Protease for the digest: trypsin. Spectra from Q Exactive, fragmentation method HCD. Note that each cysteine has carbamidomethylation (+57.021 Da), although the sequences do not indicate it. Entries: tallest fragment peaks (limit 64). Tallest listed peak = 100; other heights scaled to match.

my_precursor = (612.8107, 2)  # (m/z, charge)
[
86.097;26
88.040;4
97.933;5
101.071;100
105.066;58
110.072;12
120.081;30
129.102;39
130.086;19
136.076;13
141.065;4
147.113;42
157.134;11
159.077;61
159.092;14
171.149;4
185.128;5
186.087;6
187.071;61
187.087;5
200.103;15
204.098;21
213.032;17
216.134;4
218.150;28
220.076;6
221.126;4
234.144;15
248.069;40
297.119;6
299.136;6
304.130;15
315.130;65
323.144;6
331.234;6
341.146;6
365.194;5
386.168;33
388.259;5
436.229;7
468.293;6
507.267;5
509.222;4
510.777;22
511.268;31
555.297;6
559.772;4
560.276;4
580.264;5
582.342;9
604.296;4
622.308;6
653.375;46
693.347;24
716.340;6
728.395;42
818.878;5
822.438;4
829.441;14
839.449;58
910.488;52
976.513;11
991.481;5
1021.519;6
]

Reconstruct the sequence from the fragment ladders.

The precursor appears at m/z 612.8107 with charge 2+; its neutral mass is 1223.607 Da.

y series, read from the C-terminus, beginning at water plus a proton (19.018):
y1 147.113: +128.095 = K
y2 218.150: +71.037 = A
y3 331.234: +113.084 = L/I
y4 468.293: +137.059 = H
y5 582.342: +114.049 = N
y6 653.375: +71.033 = A
y7 839.449: +186.074 = W
y8 910.488: +71.039 = A
The whole peptide (MH+) lies 314.13 above the last y ion, matching a gap that may be Q + W (this step gives no order)

The b ions, taken from the N-terminus, build up from a proton (1.007):
b 187.071: +186.064 = a gap that may be W, or A + D, or E + G (this step gives no order)
b 315.130: +128.059 = Q
b 386.168: +71.038 = A

Partial sequence: [gap 186.064]QAWANHLAK. Leu and Ile weigh the same, so both are written L.

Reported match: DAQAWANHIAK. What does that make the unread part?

186.064 Da is DA, whose residues add up to 186.064.
Whole peptide: calculated 1223.605 Da, measured 1223.607.

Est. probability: 99%
Fragment annotation:
* 86.10 = immonium L/I
* 88.04 = a1
* 101.07 = immonium Q
* 110.07 = immonium H
* 129.10 = y1-H2O
* 130.09 = y1-NH3
* 147.11 = y1
* 157.13 = int. IA-CO
* 159.08 = a2
* 159.09 = immonium W
* 185.13 = int. IA
* 186.09 = int. AN
* 187.07 = b2
* 200.10 = int. AQ
* 218.15 = y2
* 297.12 = b3-H2O
* 315.13 = b3
* 323.14 = int. ANH
* 331.23 = y3
* 365.19 = int. NHI
* 386.17 = b4
* 436.23 = int. ANHI
* 468.29 = y4
* 511.27 = y9-NH3++
* 555.30 = y10++
* 582.34 = y5
* 604.30 = precursor-NH3++
* 653.38 = y6
* 839.45 = y7
* 910.49 = y8
* 1021.52 = y9-NH3